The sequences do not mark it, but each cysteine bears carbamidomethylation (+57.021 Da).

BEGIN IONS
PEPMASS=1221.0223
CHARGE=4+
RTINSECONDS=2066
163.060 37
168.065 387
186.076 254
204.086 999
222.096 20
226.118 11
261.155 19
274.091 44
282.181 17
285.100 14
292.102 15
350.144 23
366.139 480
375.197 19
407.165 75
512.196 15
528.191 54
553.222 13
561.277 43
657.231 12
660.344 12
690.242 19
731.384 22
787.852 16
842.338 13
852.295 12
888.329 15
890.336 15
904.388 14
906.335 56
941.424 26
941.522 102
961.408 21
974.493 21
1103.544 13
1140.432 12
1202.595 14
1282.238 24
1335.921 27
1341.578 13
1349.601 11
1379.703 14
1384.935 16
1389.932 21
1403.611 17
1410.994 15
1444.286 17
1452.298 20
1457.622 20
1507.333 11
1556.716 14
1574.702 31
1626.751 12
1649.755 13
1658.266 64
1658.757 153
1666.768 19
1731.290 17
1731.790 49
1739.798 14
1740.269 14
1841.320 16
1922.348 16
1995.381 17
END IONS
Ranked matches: unidentified
Measured neutral mass: 4880.060 Da

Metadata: Digestion of the proteins employed trypsin. Peptide fragmentation: HCD.